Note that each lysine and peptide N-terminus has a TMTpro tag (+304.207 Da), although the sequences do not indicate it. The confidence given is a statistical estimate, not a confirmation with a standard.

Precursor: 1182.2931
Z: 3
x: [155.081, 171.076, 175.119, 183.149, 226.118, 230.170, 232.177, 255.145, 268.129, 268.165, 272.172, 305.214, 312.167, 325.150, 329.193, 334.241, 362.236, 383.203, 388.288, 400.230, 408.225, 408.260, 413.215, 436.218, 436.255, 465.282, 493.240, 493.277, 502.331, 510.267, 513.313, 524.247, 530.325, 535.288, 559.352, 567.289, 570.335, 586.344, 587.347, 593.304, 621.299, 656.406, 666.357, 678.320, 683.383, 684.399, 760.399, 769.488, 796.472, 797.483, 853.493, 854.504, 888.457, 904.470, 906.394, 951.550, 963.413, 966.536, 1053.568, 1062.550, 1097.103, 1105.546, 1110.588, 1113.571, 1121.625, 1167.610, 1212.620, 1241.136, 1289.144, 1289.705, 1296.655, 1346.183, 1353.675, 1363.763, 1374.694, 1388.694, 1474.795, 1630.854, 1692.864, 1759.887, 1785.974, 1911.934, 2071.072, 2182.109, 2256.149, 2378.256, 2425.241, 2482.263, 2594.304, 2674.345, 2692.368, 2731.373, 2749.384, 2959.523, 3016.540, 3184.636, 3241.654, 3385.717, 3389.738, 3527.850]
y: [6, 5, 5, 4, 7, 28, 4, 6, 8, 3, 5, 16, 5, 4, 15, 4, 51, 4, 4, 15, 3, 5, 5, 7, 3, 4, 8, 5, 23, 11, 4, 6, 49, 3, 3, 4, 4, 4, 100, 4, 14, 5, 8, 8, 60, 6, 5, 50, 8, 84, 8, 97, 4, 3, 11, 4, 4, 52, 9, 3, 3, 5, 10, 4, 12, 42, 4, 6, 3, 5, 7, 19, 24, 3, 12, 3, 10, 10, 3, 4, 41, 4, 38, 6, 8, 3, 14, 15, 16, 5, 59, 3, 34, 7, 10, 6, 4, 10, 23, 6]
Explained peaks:
* 175.12 = y1
* 272.17 = y2
* 329.19 = y3
* 400.23 = y4
* 513.31 = y5
* 570.34 = y6
* 683.38 = y7
* 796.47 = y8
* 853.49 = y9
* 966.54 = y10
* 1053.57 = y11
* 1110.59 = y12
* 1167.61 = y13
* 1296.66 = y14
* 1353.68 = y15
* 1785.97 = y16
* 2071.07 = y19
* 2256.15 = y21
* 1212.62 = y23++
* 1241.14 = y24++
* 2594.30 = y25
* 1346.18 = y26++
* 1374.69 = y27++
* 362.24 = b1
* 530.33 = b3
* 587.35 = b4
* 684.40 = b5
* 797.48 = b6
* 854.50 = b7
* 951.55 = b8
* 1121.63 = b10
* 1289.71 = b12
* 1474.80 = b14
* 1759.89 = b17
* 2378.26 = b20
* 2692.37 = b24
* 2749.38 = b25
* 255.15 = y2-NH3
* 312.17 = y3-NH3
* 383.20 = y4-NH3
* 666.36 = y7-NH3
* 2182.11 = y20-NH3
* 1289.14 = y25-NH3++
* 2731.37 = b25-H2O
* 334.24 = a1
* 502.33 = a3
* 559.35 = a4
* 656.41 = a5
* 769.49 = a6
* 155.08 = int(GP)
* 171.08 = int(P(ox)G)
* 226.12 = int(PAG)
* 268.13 = int(GPP(ox))
* 268.17 = int(GPI)
* 325.15 = int(GPP(ox)G)
* 436.22 = int(PP(ox)GPA)
* 436.26 = int(PAGPI)
* 493.24 = int(PP(ox)GPAG)
* 493.28 = int(PAGPIG)
* 524.25 = int(P(ox)GPAGQ)
* 535.29 = int(PIGPP(ox)G)
* 904.47 = int(P(ox)GDKGE)
* 305.21 = intact tag
Shortlist: {"GPAGPIGPP(ox)GPAGQP(ox)GDKGEGGSP(ox)GLP(ox)GIAGPR": 0.75}
Neutral mass: 3543.857 Da

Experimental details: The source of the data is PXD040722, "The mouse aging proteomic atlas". Sample: Mus musculus. Sample conditions: strain: C57BL/6J; genotype: wild type; mixed in run: ages 6, 15, 24 and 30 months. Proteolytic enzyme: trypsin. Run on Orbitrap Fusion Lumos.